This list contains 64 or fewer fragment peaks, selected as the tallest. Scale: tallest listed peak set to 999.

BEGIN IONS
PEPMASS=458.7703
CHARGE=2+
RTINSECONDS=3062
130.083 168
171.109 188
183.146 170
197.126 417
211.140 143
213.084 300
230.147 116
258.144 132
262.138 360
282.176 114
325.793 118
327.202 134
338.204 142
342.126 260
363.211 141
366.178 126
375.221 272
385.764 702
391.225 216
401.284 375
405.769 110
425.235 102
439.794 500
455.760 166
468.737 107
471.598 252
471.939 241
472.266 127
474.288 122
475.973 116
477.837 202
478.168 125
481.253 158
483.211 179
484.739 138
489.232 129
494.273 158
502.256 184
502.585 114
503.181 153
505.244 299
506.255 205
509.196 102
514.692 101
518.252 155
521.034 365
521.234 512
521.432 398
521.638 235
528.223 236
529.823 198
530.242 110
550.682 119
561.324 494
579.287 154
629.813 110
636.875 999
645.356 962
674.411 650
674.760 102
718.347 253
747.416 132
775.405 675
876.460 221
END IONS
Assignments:
262.138,y2+
375.221,y3+
474.288,y4+
561.324,y5+
130.083,y1-NH3+
338.204,b3-H2O+
425.235,b4-H2O+
Candidate peptides:
1. EILSVIDK (high)
PTMs: none | Elemental formula: C41H73N9O14 | Calculated mass: 915.5277 Da | Precursor mass error: -1.8 ppm | Cleavages seen: 4 of 7 | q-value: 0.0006 | Observed mass: 915.526 Da

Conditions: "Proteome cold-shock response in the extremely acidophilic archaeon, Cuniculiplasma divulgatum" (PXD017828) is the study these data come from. Sample source (organism): Cuniculiplasma divulgatum. The sample: strain: S5 (JCM 30642T); material: cells; medium: modified DSMZ medium 88. Digestion enzyme: trypsin.